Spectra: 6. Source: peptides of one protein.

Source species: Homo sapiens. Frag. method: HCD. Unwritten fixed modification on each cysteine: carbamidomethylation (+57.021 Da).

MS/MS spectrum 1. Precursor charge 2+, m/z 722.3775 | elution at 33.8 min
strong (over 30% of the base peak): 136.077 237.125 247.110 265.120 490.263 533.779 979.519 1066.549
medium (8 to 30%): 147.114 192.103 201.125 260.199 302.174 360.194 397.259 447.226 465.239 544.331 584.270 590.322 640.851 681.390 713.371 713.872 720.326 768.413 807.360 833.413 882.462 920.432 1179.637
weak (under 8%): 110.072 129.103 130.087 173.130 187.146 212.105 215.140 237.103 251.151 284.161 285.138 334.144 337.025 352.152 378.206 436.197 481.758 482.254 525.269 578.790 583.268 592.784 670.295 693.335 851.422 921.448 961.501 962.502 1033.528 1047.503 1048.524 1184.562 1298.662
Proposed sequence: YTISPNSHFHIK (prob. 0.99)
Identified fragments: 147.114 y1; 260.199 y2; 397.259 y3; 544.331 y4; 681.390 y5; 768.413 y6; 882.462 y7; 979.519 y8; 490.263 y8^2+; 1066.549 y9; 533.779 y9^2+; 1179.637 y10; 590.322 y10^2+; 640.851 y11^2+; 265.120 b2; 378.206 b3; 465.239 b4; 1047.503 b9; 1184.562 b10; 592.784 b10^2+; 129.103 y1-H2O; 130.087 y1-NH3; 961.501 y8-H2O; 962.502 y8-NH3; 525.269 y9-NH3^2+; 247.110 b2-H2O; 360.194 b3-H2O; 447.226 b4-H2O; 584.270 b10-NH3^2+; 237.125 a2; 713.371 prec-H2O^2+; 713.872 prec-NH3^2+; 173.130 internal-IS-CO; 187.146 internal-TI-CO; 201.125 internal-IS; 212.105 internal-PN; 215.140 internal-TI; 251.151 internal-HI; 284.161 internal-TIS-H2O; 285.138 internal-HF; 302.174 internal-TIS; 436.197 internal-PNSH; 583.268 internal-PNSHF; 720.326 internal-PNSHFH; 110.072 immonium H; 136.077 immonium Y

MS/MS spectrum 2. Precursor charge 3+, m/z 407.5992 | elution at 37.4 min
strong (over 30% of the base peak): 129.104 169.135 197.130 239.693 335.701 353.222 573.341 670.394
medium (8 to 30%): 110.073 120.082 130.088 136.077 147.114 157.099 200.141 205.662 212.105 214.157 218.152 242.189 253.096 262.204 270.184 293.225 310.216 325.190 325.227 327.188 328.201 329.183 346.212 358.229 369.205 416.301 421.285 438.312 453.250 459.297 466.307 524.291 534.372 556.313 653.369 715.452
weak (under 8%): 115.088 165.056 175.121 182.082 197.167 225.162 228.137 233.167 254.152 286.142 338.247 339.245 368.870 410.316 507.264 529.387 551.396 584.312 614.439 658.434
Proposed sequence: LKPVIPNIQAK (prob. 0.99)
Identified fragments: 147.114 y1; 218.152 y2; 346.212 y3; 459.297 y4; 573.341 y5; 670.394 y6; 335.701 y6^2+; 242.189 b2; 339.245 b3; 438.312 b4; 551.396 b5; 129.104 y1-H2O; 130.088 y1-NH3; 200.141 y2-H2O; 328.201 y3-H2O; 329.183 y3-NH3; 556.313 y5-NH3; 653.369 y6-NH3; 327.188 y6-NH3^2+; 225.162 b2-NH3; 421.285 b4-NH3; 534.372 b5-NH3; 410.316 a4; 310.216 internal-PVI; 325.190 internal-IPN; 325.227 internal-KPV; 453.250 internal-PNIQ; 524.291 internal-PNIQA

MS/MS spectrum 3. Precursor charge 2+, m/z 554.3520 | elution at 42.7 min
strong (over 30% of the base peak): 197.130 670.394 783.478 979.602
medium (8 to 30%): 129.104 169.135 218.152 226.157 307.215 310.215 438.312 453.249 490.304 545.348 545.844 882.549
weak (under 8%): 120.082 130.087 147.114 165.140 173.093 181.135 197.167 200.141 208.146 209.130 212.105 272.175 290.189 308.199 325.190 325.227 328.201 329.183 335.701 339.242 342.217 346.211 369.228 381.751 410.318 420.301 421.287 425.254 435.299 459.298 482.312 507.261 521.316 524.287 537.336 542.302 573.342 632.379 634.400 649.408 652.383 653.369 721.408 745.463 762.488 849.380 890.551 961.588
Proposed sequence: KPVIPNIQAK (prob. 0.99)
Identified fragments: 147.114 y1; 218.152 y2; 346.211 y3; 459.298 y4; 573.342 y5; 670.394 y6; 335.701 y6^2+; 783.478 y7; 882.549 y8; 979.602 y9; 490.304 y9^2+; 226.157 b2; 325.227 b3; 438.312 b4; 649.408 b6; 762.488 b7; 381.751 b7^2+; 890.551 b8; 961.588 b9; 129.104 y1-H2O; 130.087 y1-NH3; 200.141 y2-H2O; 328.201 y3-H2O; 329.183 y3-NH3; 653.369 y6-NH3; 208.146 b2-H2O; 209.130 b2-NH3; 307.215 b3-H2O; 308.199 b3-NH3; 420.301 b4-H2O; 421.287 b4-NH3; 632.379 b6-NH3; 745.463 b7-NH3; 410.318 a4; 545.348 prec-H2O^2+; 545.844 prec-NH3^2+; 169.135 internal-PV-CO; 197.130 internal-PV; 212.105 internal-PN; 310.215 internal-PVI; 325.190 internal-IPN; 453.249 internal-PNIQ; 521.316 internal-PVIPN; 524.287 internal-PNIQA; 634.400 internal-PVIPNI

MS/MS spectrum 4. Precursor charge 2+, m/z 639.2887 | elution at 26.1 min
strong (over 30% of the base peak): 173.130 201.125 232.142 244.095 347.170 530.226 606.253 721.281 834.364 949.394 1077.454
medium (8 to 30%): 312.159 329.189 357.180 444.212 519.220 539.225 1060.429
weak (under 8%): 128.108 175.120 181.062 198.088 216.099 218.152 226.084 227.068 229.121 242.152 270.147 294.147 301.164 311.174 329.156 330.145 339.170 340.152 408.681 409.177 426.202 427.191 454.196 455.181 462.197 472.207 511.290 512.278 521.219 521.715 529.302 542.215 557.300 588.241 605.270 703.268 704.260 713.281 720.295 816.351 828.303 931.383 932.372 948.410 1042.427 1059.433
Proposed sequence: SIQDIDSGDN(deam)GR (prob. 0.99)
Identified fragments: 175.120 y1; 232.142 y2; 347.170 y3; 462.197 y4; 519.220 y5; 606.253 y6; 721.281 y7; 834.364 y8; 949.394 y9; 1077.454 y10; 539.225 y10^2+; 201.125 b2; 329.189 b3; 444.212 b4; 557.300 b5; 330.145 y3-NH3; 588.241 y6-H2O; 703.268 y7-H2O; 704.260 y7-NH3; 816.351 y8-H2O; 408.681 y8-H2O^2+; 409.177 y8-NH3^2+; 931.383 y9-H2O; 932.372 y9-NH3; 1059.433 y10-H2O; 1060.429 y10-NH3; 530.226 y10-H2O^2+; 311.174 b3-H2O; 312.159 b3-NH3; 426.202 b4-H2O; 427.191 b4-NH3; 173.130 a2; 529.302 a5; 216.099 internal-QD-CO; 229.121 internal-DI; 242.152 internal-IQ; 244.095 internal-QD; 357.180 internal-IQD; 472.207 internal-QDID

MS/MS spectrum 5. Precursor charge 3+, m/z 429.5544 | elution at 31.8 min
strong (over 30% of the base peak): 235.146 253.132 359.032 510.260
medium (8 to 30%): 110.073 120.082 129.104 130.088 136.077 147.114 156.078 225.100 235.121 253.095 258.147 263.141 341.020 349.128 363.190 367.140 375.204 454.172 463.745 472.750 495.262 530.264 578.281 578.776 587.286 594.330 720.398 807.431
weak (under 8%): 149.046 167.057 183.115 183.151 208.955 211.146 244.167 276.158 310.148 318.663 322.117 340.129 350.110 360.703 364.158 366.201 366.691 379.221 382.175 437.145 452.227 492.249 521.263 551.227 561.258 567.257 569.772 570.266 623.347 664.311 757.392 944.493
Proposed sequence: INDHSPIFSEK (prob. 0.99)
Identified fragments: 147.114 y1; 276.158 y2; 363.190 y3; 510.260 y4; 623.347 y5; 720.398 y6; 360.703 y6^2+; 807.431 y7; 944.493 y8; 472.750 y8^2+; 530.264 y9^2+; 587.286 y10^2+; 567.257 b5; 664.311 b6; 129.104 y1-H2O; 130.088 y1-NH3; 258.147 y2-H2O; 492.249 y4-H2O; 463.745 y8-H2O^2+; 521.263 y9-H2O^2+; 578.281 y10-H2O^2+; 578.776 y10-NH3^2+; 322.117 internal-DHS-H2O; 340.129 internal-DHS; 367.140 internal-NDH; 454.172 internal-NDHS; 110.073 immonium H; 120.082 immonium F

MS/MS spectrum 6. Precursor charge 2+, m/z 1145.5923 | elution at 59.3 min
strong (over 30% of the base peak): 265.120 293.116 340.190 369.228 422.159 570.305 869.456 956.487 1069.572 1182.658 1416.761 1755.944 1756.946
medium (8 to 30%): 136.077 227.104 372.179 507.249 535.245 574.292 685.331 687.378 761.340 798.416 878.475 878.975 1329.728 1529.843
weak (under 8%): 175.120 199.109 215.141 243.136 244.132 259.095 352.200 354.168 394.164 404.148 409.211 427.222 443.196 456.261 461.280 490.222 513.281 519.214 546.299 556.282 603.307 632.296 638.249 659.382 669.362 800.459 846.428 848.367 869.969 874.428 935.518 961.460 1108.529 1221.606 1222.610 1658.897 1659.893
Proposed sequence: YEELPELSFILSALDGGSPPR (prob. 0.99)
Identified fragments: 175.120 y1; 369.228 y3; 456.261 y4; 513.281 y5; 570.305 y6; 685.331 y7; 798.416 y8; 869.456 y9; 956.487 y10; 1069.572 y11; 1182.658 y12; 1329.728 y13; 1416.761 y14; 1529.843 y15; 1658.897 y16; 1755.944 y17; 878.475 y17^2+; 293.116 b2; 422.159 b3; 535.245 b4; 632.296 b5; 761.340 b6; 874.428 b7; 961.460 b8; 1108.529 b9; 1221.606 b10; 352.200 y3-NH3; 869.969 y17-NH3^2+; 404.148 b3-H2O; 265.120 a2; 394.164 a3; 507.249 a4; 846.428 a7; 199.109 internal-PE-CO; 215.141 internal-EL-CO; 227.104 internal-PE; 243.136 internal-EL; 259.095 internal-EE; 340.190 internal-ELP; 354.168 internal-EEL-H2O; 372.179 internal-EEL; 427.222 internal-PELS; 461.280 internal-LSFI; 574.292 internal-PELSF; 687.378 internal-PELSFI; 136.077 immonium Y; 878.975 y17^2+ M+1; 1222.610 b10 M+1; 1659.893 y16 M+1; 1756.946 y17 M+1

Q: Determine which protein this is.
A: Protocadherin beta-11 (PCDHB11, Q9Y5F2).

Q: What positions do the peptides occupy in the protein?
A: INDHSPIFSEK (126-136), YTISPNSHFHIK (170-181), YEELPELSFILSALDGGSPPR (202-222), SIQDIDSGDNGR (369-380), LKPVIPNIQAK (767-777), KPVIPNIQAK (768-777).

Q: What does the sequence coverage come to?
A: Covered residues: 67/797 (8%).